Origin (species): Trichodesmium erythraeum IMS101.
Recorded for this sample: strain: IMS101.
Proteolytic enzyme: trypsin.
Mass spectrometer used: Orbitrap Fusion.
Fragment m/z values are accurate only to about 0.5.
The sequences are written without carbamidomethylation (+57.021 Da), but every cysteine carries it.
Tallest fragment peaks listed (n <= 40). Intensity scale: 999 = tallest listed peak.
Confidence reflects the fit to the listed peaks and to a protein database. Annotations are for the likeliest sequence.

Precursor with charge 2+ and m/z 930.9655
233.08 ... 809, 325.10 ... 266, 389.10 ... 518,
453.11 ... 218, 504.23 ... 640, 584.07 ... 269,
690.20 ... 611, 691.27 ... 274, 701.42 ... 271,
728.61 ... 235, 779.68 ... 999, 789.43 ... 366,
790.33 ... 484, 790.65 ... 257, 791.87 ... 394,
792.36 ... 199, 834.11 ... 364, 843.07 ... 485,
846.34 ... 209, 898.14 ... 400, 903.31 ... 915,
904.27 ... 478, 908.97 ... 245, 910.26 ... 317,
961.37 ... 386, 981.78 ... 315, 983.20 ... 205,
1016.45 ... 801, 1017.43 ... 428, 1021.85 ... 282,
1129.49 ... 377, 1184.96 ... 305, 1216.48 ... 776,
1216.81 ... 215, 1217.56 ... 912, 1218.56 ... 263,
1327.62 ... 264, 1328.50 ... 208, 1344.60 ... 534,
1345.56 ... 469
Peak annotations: y5 at 504.23, y7 +AD at 690.20, y8 +V at 789.43, y9 +N at 903.31, y10 +L at 1016.45, y11 +L at 1129.49, y12 +S at 1216.48, y13 +Q at 1344.60, b3 +M(+15.99)IQ at 389.10, y13-NH3 at 1327.62, a2 at 233.08, y15-H2O²⁺ or y15-NH3²⁺ at 792.36, y7+i at 691.27, y9+i at 904.27, y10+i at 1017.43, y13-NH3+i at 1328.50, y13+i at 1345.56
Candidates:
#1 M(+15.99)IQQQSLLNVADNSGAR (0.99)
Calculated monoisotopic mass: 1859.9160 Da | Precursor error: +0.3 ppm | Explained intensity: 51% | Bond coverage: 9 of 16 | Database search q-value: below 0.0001 | Observed mass: 1859.916 Da | Order taken from the database: M1-Q3, A11-D12, N13-R17